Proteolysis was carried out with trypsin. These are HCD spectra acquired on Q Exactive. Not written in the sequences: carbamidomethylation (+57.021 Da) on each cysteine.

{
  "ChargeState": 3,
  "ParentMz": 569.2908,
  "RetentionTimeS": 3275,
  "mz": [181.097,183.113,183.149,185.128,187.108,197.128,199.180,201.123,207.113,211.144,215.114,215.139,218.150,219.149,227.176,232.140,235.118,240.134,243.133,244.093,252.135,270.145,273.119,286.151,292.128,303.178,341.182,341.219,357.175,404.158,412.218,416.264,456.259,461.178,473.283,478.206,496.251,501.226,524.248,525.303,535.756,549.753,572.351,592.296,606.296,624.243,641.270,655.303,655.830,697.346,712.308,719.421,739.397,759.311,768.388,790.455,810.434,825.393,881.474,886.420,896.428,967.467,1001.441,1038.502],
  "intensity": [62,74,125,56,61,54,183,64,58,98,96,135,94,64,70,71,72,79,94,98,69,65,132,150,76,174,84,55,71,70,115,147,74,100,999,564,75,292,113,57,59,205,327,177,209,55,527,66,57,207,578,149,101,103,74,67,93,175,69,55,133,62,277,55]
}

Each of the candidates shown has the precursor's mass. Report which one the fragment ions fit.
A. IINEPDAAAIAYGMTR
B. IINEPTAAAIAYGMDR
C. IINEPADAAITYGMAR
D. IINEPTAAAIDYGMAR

The peptide is IINEPTAAAIAYGMDR (B). Matched b and y fragment ions: 2 for A, 12 for B, 2 for C and 10 for D.

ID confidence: 0.99
Assignments:
mz,ion
199.180,a2
227.176,b2
252.135,internal-PTA-18
270.145,internal-PTA
273.119,y2-17
292.128,internal-AYG
341.182,internal-PTAA
341.219,b3
357.175,internal-INE
404.158,y3-17
412.218,internal-PTAAA
461.178,y4-17
478.206,y4
525.303,internal-PTAAAI
624.243,y5-17
641.270,y5
712.308,y6
739.397,b7
810.434,b8
825.393,y7
881.474,b9
896.428,y8
967.467,y9
1038.502,y10